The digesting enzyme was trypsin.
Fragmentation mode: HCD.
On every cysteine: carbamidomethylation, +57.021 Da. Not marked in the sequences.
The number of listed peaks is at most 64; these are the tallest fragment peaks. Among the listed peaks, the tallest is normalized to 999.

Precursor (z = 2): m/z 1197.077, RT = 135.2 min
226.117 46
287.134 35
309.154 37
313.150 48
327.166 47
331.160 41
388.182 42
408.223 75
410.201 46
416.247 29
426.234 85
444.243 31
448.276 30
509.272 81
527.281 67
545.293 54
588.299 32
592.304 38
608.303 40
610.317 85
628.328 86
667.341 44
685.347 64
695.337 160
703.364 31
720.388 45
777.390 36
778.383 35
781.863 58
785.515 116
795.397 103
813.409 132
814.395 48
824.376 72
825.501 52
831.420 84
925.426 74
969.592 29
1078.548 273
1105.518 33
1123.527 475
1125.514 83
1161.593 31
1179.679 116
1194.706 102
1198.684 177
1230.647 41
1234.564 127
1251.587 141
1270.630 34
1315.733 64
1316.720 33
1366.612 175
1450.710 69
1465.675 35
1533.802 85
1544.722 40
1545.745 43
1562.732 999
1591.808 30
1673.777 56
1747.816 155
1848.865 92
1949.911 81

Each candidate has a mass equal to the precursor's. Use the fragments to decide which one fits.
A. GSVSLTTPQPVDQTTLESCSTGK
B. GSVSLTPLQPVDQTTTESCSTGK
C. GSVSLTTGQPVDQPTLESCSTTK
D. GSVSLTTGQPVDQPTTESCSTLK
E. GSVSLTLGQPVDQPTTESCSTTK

D; GSVSLTTGQPVDQPTTESCSTLK.

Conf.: confident, 99%
Peak assignments:
226.117 b(3)-18
287.134 internal TGQ
309.154 internal QPT-18
313.150 b(4)-18
327.166 internal QPT
331.160 b(4)
388.182 internal TTGQ
416.247 a(5)
426.234 b(5)-18
444.243 b(5)
448.276 y(4)
527.281 b(6)-18
545.293 b(6)
608.303 y(5)
628.328 b(7)-18
685.347 b(8)-18
695.337 y(6)
703.364 b(8)
781.863 y(14)^2+
813.409 b(9)-18
814.395 b(9)-17
824.376 y(7)
831.420 b(9)
925.426 y(8)
1105.518 y(10)-18
1123.527 y(10)
1234.564 y(11)-17
1251.587 y(11)
1270.630 b(13)
1366.612 y(12)
1450.710 b(15)-18
1465.675 y(13)
1544.722 y(14)-18
1562.732 y(14)
1673.777 y(15)-17
1747.816 y(16)
1848.865 y(17)
1949.911 y(18)